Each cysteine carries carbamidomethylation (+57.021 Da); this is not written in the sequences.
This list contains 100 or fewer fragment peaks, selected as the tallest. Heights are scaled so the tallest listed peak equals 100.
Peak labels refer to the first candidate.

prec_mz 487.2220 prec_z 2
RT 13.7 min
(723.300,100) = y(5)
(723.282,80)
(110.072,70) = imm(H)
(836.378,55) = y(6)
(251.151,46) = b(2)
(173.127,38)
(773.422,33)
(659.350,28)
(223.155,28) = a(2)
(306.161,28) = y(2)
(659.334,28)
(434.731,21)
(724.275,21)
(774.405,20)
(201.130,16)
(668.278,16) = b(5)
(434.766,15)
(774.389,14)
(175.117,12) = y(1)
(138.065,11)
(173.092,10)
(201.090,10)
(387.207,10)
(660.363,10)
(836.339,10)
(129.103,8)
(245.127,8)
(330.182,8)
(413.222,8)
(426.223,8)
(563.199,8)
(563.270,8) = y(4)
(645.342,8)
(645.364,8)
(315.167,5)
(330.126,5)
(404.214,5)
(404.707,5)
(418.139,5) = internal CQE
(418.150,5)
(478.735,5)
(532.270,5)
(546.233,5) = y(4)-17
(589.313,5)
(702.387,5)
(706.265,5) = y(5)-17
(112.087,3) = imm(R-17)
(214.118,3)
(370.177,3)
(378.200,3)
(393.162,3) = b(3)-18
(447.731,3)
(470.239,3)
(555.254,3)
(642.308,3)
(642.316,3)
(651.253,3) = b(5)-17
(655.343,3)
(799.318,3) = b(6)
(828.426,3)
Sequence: HLCQEMR [near certain, 99%]
Formula: C38H64N14O12S2
Calculated monoisotopic mass: 972.4270 Da
Precursor error: +2.6 ppm
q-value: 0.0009
Precursor neutral mass: 972.429 Da

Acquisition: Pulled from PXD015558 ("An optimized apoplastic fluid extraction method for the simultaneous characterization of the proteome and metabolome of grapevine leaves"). Sample species: Vitis vinifera. Experimental condition: material: leaf apoplastic fluid; extract: apoplastic proteins, methanol/ammonium acetate precipitated, in-gel trypsin digest. Digestion: trypsin. Acquisition was done on TripleTOF 6600.